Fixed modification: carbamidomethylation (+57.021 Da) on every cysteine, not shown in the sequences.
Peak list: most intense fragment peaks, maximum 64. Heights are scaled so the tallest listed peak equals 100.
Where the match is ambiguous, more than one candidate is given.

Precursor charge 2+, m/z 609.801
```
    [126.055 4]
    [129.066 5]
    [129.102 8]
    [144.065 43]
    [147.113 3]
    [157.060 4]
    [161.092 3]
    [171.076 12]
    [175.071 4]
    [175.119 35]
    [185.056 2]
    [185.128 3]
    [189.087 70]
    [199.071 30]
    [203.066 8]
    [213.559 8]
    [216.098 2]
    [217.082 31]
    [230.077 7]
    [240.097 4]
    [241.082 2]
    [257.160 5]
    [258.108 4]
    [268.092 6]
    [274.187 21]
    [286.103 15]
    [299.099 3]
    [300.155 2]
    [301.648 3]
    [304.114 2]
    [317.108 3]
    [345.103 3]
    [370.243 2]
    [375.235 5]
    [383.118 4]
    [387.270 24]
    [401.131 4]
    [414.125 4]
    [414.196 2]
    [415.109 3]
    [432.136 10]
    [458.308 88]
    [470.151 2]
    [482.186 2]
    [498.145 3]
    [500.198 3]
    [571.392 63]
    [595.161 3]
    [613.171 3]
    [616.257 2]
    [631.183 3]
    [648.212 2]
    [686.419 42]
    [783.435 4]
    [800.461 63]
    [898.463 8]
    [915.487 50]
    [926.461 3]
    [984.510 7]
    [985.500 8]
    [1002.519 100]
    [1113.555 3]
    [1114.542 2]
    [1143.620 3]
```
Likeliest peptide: DTSDNDIALVR
ID confidence: firm
PTMs: none | Chemical formula: C49H83N15O21 | Bond coverage: 9 of 10 | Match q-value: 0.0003 | Stretches of unproven order: D1-T2
Peak identities:
1002.519,y9
458.308,y4
189.087,a2
800.461,y7
571.392,y5
915.487,y8
686.419,y6
175.119,y1
217.082,b2
199.071,b2-H2O
387.270,y3
274.187,y2
286.103,b3-H2O
432.136,internal SDND
985.500,y9-NH3
203.066,internal SD
898.463,y8-NH3
230.077,internal DN
984.510,y9-H2O
257.160,y2-NH3
401.131,b4-H2O
783.435,y7-NH3
175.071,internal SD-CO
631.183,b6-NH3
345.103,internal DND
317.108,internal SDN
299.099,internal SDN-H2O
185.128,internal IA
185.056,internal SD-H2O
414.196,internal NDIA
648.212,b6
370.243,y3-NH3
304.114,b3
300.155,internal DIA

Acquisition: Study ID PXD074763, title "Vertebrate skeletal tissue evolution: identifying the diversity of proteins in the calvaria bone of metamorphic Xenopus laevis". The sample was prepared from Xenopus laevis. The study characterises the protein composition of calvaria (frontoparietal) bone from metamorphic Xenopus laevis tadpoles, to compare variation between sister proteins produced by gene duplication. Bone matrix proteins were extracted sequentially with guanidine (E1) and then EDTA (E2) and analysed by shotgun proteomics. Conditions of this sample: material: calvaria bone (frontoparietal); time: stage NF60 (metamorphic tadpole). Cleaved with trypsin. Mass spectrometer: Q Exactive HF-X. Processing: isotope clusters collapsed and converted to charge 1; other peaks left as measured.